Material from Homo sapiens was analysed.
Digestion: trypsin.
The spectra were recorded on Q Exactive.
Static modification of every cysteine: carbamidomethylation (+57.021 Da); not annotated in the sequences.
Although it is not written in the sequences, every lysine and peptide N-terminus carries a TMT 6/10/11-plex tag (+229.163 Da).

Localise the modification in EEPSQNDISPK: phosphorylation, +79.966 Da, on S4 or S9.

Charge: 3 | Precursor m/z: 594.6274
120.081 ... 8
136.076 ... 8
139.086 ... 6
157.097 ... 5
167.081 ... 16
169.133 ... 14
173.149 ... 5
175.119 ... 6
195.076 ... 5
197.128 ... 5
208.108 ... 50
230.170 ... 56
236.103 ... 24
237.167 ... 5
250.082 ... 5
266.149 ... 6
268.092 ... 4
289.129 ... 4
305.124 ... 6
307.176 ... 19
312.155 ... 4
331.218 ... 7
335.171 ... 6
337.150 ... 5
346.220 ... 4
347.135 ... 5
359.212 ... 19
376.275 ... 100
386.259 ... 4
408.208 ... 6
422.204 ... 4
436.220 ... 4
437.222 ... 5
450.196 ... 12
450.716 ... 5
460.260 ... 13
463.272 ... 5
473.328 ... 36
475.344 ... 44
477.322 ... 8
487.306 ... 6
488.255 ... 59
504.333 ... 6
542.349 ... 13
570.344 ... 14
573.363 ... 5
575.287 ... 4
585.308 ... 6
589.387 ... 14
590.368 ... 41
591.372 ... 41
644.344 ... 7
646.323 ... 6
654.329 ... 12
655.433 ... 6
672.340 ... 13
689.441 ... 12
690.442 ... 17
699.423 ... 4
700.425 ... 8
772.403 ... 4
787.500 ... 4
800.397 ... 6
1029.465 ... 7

ion(s): b4 at 672.340, b5 at 800.397 and b7 at 1029.465 | fits: S9 | does not fit: S4. It is on S9, making the peptide EEPSQNDIS[Phospho]PK.

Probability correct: 99%
Assignments:
230.17,tag ion
237.17,y2++
312.16,y3-NH3++
331.22,a1
359.21,b1
376.28,y1
460.26,a2
473.33,y2
488.26,b2
542.35,y3-H3PO4
585.31,b3
644.34,a4
654.33,b4-H2O
655.43,y4-H3PO4
672.34,b4
772.40,a5
800.40,b5
1029.47,b7